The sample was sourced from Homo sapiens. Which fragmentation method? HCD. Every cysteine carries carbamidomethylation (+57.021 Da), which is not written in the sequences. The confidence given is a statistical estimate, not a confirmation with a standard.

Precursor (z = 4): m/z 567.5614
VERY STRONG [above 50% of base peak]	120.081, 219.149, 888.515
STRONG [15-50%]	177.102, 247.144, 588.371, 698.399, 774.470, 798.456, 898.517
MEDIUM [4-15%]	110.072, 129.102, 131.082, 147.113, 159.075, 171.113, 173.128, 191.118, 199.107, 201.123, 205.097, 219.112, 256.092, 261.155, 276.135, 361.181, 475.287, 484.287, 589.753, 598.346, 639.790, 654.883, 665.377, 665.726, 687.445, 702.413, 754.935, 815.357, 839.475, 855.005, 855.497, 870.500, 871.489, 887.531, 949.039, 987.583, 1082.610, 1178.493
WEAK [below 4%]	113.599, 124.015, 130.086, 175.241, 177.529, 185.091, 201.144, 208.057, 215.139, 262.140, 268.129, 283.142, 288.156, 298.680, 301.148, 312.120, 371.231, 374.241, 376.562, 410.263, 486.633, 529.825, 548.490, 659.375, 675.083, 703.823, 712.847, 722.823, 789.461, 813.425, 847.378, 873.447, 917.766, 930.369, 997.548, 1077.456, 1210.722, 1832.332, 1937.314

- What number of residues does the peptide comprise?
  21 residues long.

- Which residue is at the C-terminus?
  Lysine [K].

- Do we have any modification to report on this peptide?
  No reportable modification.

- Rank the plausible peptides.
  ASDPTSISLSLLDKHSQIINK, probability 99%

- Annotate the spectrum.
  imm. H	110.07
y1-H2O	129.10
y1-NH3	130.09
y2++	131.08
y1	147.11
b2	159.08
b3-H2O	256.09
y2	261.16
int. SIS	288.16
y3	374.24
y8-H2O++	475.29
y8++	484.29
y10++	598.35
y11++	654.88
y18+++	665.38
y12++	698.40
y6	702.41
y13++	754.94
y14-H2O++	789.46
y14++	798.46
y7	839.48
y15++	855.01
y16++	898.52
y17++	949.04
y18++	997.55
y9	1082.61

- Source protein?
  BPI fold-containing family A member 2 (BPIFA2, Q96DR5), residues 175 to 195.

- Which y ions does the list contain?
  y1, y2, y3, y6, y7, y8, y9, y10, y11, y12, y13, y14, y15, y16, y17 and y18.

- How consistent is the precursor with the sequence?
  theoretical_mz=567.5615; error=-0.2 ppm.